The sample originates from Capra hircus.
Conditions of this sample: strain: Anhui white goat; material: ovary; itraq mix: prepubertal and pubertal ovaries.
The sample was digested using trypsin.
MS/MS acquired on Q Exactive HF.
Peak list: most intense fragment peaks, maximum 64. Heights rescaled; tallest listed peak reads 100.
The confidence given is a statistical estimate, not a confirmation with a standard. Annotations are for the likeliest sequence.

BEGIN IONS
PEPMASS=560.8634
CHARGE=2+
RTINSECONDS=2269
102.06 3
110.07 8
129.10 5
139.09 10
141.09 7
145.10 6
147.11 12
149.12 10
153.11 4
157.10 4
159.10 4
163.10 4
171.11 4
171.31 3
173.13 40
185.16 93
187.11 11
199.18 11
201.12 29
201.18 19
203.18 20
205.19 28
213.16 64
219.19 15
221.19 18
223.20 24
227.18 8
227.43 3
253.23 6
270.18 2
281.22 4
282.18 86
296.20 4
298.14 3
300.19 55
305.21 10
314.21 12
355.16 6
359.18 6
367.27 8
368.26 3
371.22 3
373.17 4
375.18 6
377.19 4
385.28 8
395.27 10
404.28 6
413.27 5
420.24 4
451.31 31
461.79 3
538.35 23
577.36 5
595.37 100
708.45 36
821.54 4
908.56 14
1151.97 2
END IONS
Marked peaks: 171.11 int IG; 173.13 int SL-28; 185.16 a2; 187.11 int VS; 199.18 int LI-28; 201.12 int SL; 213.16 b2; 227.18 int LI; 282.18 b3-18; 300.19 b3; 305.21 cleaved tag; 395.27 b4-18; 413.27 b4; 451.31 y1; 538.35 y2; 577.36 y3-18; 595.37 y3; 708.45 y4; 821.54 y5; 908.56 y6
Best candidate: LVSLIGSK[+304.2054]
Reliability: 0.99
Modified residues: an iTRAQ 8-plex tag on K8
Chemical formula: C44[13C]7H93N12[15N]O14
Calculated monoisotopic mass: 1119.7170 Da
Taxon: Capra hircus
Observed mass: 1119.712 Da
Order taken from the database: L1-V2